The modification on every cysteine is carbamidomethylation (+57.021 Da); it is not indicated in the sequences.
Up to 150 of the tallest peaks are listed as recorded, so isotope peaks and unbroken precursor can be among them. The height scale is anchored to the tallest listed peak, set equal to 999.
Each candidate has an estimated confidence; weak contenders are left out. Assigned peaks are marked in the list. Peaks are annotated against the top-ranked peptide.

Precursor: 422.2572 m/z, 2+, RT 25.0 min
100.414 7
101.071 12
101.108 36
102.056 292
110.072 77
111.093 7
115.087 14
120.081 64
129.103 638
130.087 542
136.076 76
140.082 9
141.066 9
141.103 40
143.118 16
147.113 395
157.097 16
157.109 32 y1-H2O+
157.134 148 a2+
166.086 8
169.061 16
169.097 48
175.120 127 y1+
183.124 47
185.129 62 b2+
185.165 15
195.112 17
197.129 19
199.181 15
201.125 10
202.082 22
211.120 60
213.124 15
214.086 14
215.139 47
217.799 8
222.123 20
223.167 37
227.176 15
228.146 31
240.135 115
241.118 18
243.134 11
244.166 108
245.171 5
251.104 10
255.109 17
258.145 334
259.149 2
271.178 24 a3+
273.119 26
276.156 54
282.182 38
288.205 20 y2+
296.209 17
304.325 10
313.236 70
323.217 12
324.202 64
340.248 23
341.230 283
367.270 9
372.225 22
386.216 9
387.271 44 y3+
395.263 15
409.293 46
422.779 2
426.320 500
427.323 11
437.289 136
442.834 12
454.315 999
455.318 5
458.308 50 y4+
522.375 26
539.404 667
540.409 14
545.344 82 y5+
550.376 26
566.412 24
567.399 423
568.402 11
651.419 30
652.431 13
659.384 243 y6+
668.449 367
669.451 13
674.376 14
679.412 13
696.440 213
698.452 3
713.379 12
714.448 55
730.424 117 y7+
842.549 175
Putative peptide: LANSAVIR (90%)
Modifications: none | Molecular formula: C36H66N12O11 | Explained intensity: 11% | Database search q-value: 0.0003 | From protein: Probable dual-specificity RNA methyltransferase RlmN (rlmN, A0A0B7GXB7) | Location: 66-73
Probable co-eluting peptide: RALLIEK (2+), giving y1+ 147.113, b2+ 228.146, y2+ 276.156, b3+ 341.230, b4+ 454.315, b5+ 567.399, b6+ 696.440

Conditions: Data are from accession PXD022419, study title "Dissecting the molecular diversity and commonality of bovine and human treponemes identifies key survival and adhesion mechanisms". Experimental condition: material: cell pellet. Proteins were subjected to digestion with trypsin. The measurements were made on Q Exactive.